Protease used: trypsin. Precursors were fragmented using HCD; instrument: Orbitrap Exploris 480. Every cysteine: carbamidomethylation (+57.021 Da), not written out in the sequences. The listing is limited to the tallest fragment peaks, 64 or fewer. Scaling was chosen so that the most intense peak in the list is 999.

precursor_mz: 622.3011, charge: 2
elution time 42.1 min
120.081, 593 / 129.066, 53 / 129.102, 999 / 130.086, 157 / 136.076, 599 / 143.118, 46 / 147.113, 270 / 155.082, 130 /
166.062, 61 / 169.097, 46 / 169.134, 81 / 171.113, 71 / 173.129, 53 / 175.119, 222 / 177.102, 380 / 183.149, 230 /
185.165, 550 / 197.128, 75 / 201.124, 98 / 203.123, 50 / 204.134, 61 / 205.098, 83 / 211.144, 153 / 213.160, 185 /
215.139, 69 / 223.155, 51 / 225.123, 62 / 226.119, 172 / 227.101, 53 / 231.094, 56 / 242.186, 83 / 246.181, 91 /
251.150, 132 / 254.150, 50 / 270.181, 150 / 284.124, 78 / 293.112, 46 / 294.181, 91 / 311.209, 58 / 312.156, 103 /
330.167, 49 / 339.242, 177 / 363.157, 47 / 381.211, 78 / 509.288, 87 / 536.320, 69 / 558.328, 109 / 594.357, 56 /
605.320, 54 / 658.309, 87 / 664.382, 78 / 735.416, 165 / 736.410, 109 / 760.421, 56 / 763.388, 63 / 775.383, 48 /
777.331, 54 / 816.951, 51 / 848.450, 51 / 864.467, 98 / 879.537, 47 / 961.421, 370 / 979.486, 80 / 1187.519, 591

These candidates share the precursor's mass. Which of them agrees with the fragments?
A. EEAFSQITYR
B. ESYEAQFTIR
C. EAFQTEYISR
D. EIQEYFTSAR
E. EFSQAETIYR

Candidate B. b and y ions matched to peaks: 1 for A, 5 for B, 1 for C, 1 for D and 1 for E.

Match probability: 98%
Peak labels:
ion	m/z
Imm-F	120.081
Imm-Y	136.076
y1	175.119
y4	536.320
y5	664.382
y6	735.416
y7	864.467